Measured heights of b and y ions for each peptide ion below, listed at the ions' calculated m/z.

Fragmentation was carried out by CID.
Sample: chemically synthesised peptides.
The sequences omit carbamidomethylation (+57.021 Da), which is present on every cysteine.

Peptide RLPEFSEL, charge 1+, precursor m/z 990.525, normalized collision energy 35
(367.245 2%) <b3>
(495.245 4%) <y4>
(496.288 46%) <b4>
(643.356 9%) <b5>
(721.340 25%) <y6>
(730.388 16%) <b6>
(834.424 18%) <y7>
(859.431 100%) <b7>

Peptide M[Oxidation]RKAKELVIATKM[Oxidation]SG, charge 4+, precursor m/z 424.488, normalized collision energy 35
(270.128 5%) <y5^2>
(304.144 1%) <b2>
(305.647 12%) <y6^2>
(310.107 1%) <y3>
(316.189 32%) <b5^2>
(324.860 20%) <b8^3>
(362.555 58%) <b9^3>
(380.710 2%) <b6^2>
(386.234 30%) <b10^3>
(411.723 7%) <y8^2>
(437.252 3%) <b7^2>
(438.202 6%) <y4>
(486.787 100%) <b8^2>
(511.627 1%) <b13^3>
(539.249 18%) <y5>
(540.637 7%) <b14^3>
(543.329 25%) <b9^2>
(578.847 12%) <b10^2>
(610.286 19%) <y6>
(693.419 2%) <b12^2>
(723.371 1%) <y7>

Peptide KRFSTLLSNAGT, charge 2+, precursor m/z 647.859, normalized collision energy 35
(248.124 2%) <y3>
(285.203 7%) <b2>
(362.167 2%) <y4>
(367.221 2%) <b6^2>
(423.763 4%) <b7^2>
(432.272 7%) <b3>
(449.199 9%) <y5>
(467.279 7%) <b8^2>
(519.304 10%) <b4>
(524.301 21%) <b9^2>
(559.819 94%) <b10^2>
(562.283 16%) <y6>
(583.812 5%) <y11^2>
(588.330 100%) <b11^2>
(620.352 15%) <b5>
(675.367 3%) <y7>
(733.436 34%) <b6>
(776.415 3%) <y8>
(846.520 89%) <b7>
(863.447 2%) <y9>
(933.552 15%) <b8>
(1010.515 3%) <y10>
(1047.595 15%) <b9>
(1118.632 5%) <b10>
(1166.616 7%) <y11>
(1175.653 3%) <b11>

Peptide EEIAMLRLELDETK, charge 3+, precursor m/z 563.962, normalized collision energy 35
(248.160 10%) <y2>
(259.092 3%) <b2>
(303.161 3%) <y5^2>
(367.682 1%) <y6^2>
(372.177 2%) <b3>
(377.203 8%) <y3>
(422.223 2%) <b7^2>
(424.224 6%) <y7^2>
(443.214 3%) <b4>
(478.765 3%) <b8^2>
(492.230 11%) <y4>
(502.275 50%) <y8^2>
(543.287 25%) <b9^2>
(558.817 19%) <y9^2>
(574.254 2%) <b5>
(599.829 1%) <b10^2>
(605.314 26%) <y5>
(624.337 99%) <y10^2>
(657.342 2%) <b11^2>
(659.855 100%) <y11^2>
(687.338 3%) <b6>
(716.397 30%) <y12^2>
(721.863 3%) <b12^2>
(734.357 8%) <y6>
(772.387 9%) <b13^2>
(780.919 3%) <y13^2>
(847.441 11%) <y7>

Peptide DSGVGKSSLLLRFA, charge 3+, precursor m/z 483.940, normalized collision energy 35
(203.066 12%) <b2>
(237.123 10%) <y2>
(253.658 13%) <y4^2>
(260.088 4%) <b3>
(310.200 25%) <y5^2>
(359.156 19%) <b4>
(366.742 10%) <y6^2>
(393.224 35%) <y3>
(410.258 6%) <y7^2>
(416.178 23%) <b5>
(453.774 8%) <y8^2>
(472.756 44%) <b10^2>
(506.309 100%) <y4>
(517.821 2%) <y9^2>
(529.298 12%) <b11^2>
(544.273 6%) <b6>
(546.332 62%) <y10^2>
(595.866 15%) <y11^2>
(607.349 44%) <b12^2>
(619.393 52%) <y5>
(624.377 48%) <y12^2>
(631.305 2%) <b7>
(667.893 4%) <y13^2>
(680.883 19%) <b13^2>
(718.337 8%) <b8>
(732.477 2%) <y6>
(831.421 25%) <b9>
(944.505 4%) <b10>

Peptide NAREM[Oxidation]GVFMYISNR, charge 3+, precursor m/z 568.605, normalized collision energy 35
(175.119 3%) <y1>
(245.143 2%) <y4^2>
(289.162 14%) <y2>
(309.637 2%) <b5^2>
(326.674 9%) <y5^2>
(338.148 2%) <b6^2>
(342.188 2%) <b3>
(376.194 47%) <y3>
(387.682 33%) <b7^2>
(392.195 16%) <y6^2>
(461.216 37%) <b8^2>
(465.729 41%) <y7^2>
(471.231 4%) <b4>
(489.278 77%) <y4>
(515.263 4%) <y8^2>
(526.736 60%) <b9^2>
(543.774 8%) <y9^2>
(608.268 100%) <b10^2>
(618.266 3%) <b5>
(652.341 65%) <y5>
(664.810 63%) <b11^2>
(675.288 8%) <b6>
(681.813 2%) <y11^2>
(708.326 38%) <b12^2>
(759.863 7%) <y12^2>
(765.347 4%) <b13^2>
(774.356 31%) <b7>
(783.382 21%) <y6>
(795.382 4%) <y13^2>
(921.425 10%) <b8>
(930.450 29%) <y7>
(1052.465 9%) <b9>

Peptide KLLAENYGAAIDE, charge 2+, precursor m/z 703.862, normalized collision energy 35
(263.087 44%) <y2>
(355.270 6%) <b3>
(376.171 13%) <y3>
(426.307 9%) <b4>
(445.243 1%) <b8^2>
(447.209 13%) <y4>
(480.761 4%) <b9^2>
(516.280 23%) <b10^2>
(518.246 5%) <y5>
(555.350 22%) <b5>
(572.822 33%) <b11^2>
(575.267 13%) <y6>
(630.335 90%) <b12^2>
(669.393 9%) <b6>
(738.330 9%) <y7>
(832.456 22%) <b7>
(852.373 13%) <y8>
(889.478 7%) <b8>
(960.515 42%) <b9>
(981.416 7%) <y9>
(1031.552 67%) <b10>
(1052.453 9%) <y10>
(1144.636 100%) <b11>
(1165.537 3%) <y11>
(1259.663 6%) <b12>

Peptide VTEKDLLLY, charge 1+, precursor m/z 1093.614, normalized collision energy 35
(458.261 2%) <b4>
(573.288 7%) <b5>
(686.372 16%) <b6>
(764.455 3%) <y6>
(799.456 50%) <b7>
(893.498 2%) <y7>
(912.540 100%) <b8>

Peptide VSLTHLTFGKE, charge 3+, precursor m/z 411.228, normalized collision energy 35
(148.060 2%) <y1>
(187.108 13%) <b2>
(326.195 3%) <b6^2>
(333.177 5%) <y3>
(347.692 3%) <y6^2>
(376.719 3%) <b7^2>
(416.222 4%) <y7^2>
(450.253 4%) <b8^2>
(466.745 22%) <y8^2>
(480.245 6%) <y4>
(523.287 90%) <y9^2>
(538.298 3%) <b5>
(542.811 2%) <b10^2>
(566.803 100%) <y10^2>
(581.293 6%) <y5>
(694.377 2%) <y6>

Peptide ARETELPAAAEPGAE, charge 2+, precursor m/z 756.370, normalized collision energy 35
(276.119 2%) <y3>
(373.172 59%) <y4>
(502.214 10%) <y5>
(570.288 2%) <b11^2>
(573.251 4%) <y6>
(587.278 7%) <b5>
(618.815 4%) <b12^2>
(644.289 5%) <y7>
(647.325 4%) <b13^2>
(682.844 48%) <b14^2>
(700.362 43%) <b6>
(715.326 5%) <y8>
(720.852 2%) <y14^2>
(797.415 2%) <b7>
(812.378 36%) <y9>
(868.452 8%) <b8>
(925.463 6%) <y10>
(939.489 16%) <b9>
(1010.527 30%) <b10>
(1139.569 100%) <b11>
(1236.622 1%) <b12>
(1293.643 1%) <b13>